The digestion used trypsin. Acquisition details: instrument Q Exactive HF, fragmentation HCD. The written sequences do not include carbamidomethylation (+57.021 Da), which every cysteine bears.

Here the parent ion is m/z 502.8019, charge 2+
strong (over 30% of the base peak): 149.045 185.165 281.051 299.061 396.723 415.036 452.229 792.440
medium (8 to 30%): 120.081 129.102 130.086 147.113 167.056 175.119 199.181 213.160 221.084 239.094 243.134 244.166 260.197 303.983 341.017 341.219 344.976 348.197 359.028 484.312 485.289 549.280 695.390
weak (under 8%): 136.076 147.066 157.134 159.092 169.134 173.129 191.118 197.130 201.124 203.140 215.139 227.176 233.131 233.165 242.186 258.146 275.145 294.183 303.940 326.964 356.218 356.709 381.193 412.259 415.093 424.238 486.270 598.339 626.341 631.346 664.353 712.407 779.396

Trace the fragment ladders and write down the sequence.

A precursor at m/z 502.8019 with charge 2+ means a neutral mass of 1003.589 Da.

From a start of water plus a proton (19.018), the y ions read from the C-terminal end:
y1 147.113: +128.095 = K
y2 244.166: +97.053 = P
y3 341.219: +97.053 = P
y4 412.259: +71.040 = A
y5 598.339: +186.080 = W
y6 695.390: +97.051 = P
y7 792.440: +97.050 = P
From the last y ion up to MH+: 212.16 = a gap that may be L/I + V (this step gives no order)

Putting the steps together: [gap 212.16]PPWAPPK. This is not a full sequence.

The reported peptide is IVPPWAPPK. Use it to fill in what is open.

212.16 = IV (calculated 212.152)
The whole peptide comes to 1003.585 Da, against 1003.589 measured.

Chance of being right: 99%
Peaks accounted for:
y1 147.11
y2 244.17
y3 341.22
y4 412.26
y5 598.34
y6 695.39
y6++ 348.20
y7 792.44
y7++ 396.72
b2 213.16
y1-H2O 129.10
y1-NH3 130.09
a2 185.17
int(VPP) 294.18
int(PPW) 381.19
int(PPWA) 452.23
int(PPWAP) 549.28
imm. W 159.09